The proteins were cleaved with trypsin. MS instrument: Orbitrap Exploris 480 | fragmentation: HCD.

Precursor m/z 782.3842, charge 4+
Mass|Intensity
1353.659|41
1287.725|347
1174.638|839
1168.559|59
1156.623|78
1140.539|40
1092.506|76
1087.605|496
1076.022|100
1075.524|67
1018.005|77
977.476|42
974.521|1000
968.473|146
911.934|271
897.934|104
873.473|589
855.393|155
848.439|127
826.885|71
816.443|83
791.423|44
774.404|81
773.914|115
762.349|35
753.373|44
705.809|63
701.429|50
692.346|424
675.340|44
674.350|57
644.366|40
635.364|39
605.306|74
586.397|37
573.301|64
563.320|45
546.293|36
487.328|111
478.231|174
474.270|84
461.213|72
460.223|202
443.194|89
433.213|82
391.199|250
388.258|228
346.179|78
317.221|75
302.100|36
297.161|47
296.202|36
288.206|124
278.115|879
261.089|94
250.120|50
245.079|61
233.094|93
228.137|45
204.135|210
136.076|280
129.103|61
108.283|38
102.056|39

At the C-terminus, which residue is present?
Arginine, written R.

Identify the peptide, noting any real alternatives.
DSDLTHTPMFHQIEGLLVDEGVSMADLR [very high]

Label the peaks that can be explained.
102.06 immonium E | 288.21 y2 | 302.10 internal-DEG | 474.27 y4 | 605.31 y5 | 692.35 y6 | 705.81 b12^2 | 762.35 b13^2 | 791.42 y7 | 826.89 b14^2 | 848.44 y8 | 855.39 b15^2 | 911.93 b16^2 | 968.47 b17^2 | 977.48 y9 | 1018.01 b18^2 | 1075.52 b19^2 | 1076.02 b19^2 iso1 | 1092.51 y10 | 1168.56 b21^2 | 1353.66 b25-H2O^2
Looks chimeric with: YNLSLTGDDVVALGK/2 at m/z 782.92, with 204.14 y2 | 278.12 b2 | 317.22 y3 | 388.26 y4 | 391.20 b3 | 478.23 b4 | 487.33 y5 | 586.40 y6 | 701.43 y7 | 873.47 y9 | 974.52 y10 | 1087.61 y11 | 1174.64 y12 | 1287.73 y13